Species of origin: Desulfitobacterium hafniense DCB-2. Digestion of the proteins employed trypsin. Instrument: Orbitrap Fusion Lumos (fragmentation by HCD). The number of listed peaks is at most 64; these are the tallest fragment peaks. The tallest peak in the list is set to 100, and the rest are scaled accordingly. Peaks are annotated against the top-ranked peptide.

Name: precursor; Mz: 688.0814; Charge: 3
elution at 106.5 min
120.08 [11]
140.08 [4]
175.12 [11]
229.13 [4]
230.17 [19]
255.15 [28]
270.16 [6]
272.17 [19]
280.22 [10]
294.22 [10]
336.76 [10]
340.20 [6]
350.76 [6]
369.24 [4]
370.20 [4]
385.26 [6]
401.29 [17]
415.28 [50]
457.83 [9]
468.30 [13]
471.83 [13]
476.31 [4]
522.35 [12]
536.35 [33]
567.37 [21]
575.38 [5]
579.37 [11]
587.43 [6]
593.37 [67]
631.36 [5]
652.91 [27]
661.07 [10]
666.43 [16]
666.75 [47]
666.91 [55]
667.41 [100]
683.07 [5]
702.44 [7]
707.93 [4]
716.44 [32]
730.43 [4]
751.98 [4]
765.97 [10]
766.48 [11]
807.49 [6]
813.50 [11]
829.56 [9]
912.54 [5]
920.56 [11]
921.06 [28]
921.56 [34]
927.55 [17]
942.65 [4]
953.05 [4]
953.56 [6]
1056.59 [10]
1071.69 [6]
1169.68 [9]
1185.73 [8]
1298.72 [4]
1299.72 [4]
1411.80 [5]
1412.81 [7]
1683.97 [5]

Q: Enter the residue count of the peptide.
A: 13 residues in total.

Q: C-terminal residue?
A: Arginine [R].

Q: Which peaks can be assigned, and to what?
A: immonium F (120.08), y1 (175.12), tag ion (230.17), y2-NH3 (255.15), y2 (272.17), b1^2+ (294.22), b2^2+ (350.76), y3 (385.26), b3^2+ (415.28), y4-CH4SO (468.30), b4^2+ (471.83), b5^2+ (536.35), y5-CH4SO (567.37), b1 (587.43), b6^2+ (593.37), y5 (631.36), y6-CH4SO (666.43), parent-CH4SO^3+ (666.75), b7^2+ (666.91), b8-NH3^2+ (707.93), b8^2+ (716.44), y6 (730.43), b9^2+ (765.97), b9^2+ isotope (766.48), y7-CH4SO (813.50), b3 (829.56), y8-CH4SO (927.55), b4 (942.65), y9-CH4SO (1056.59), b5 (1071.69), y10-CH4SO (1169.68), b6 (1185.73), y11-CH4SO (1298.72), y11-CH4SO isotope (1299.72), y12-CH4SO (1411.80), y12-CH4SO isotope (1412.81)

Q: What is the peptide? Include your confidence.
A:
1) [+229.1629]-K[+229.1629]LELENFVVM[+15.9949]IPR (99%)

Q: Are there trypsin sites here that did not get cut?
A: 1, on the C-terminal side of K1.

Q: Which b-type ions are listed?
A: b1, b2, b3, b4, b5, b6, b7, b8 and b9.

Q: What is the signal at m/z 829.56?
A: mz=829.56; ion=b3; description=the first 3 residues (KLE), charge 1+

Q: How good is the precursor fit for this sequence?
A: The theoretical m/z is 688.0760, which gives an error of +7.8 ppm.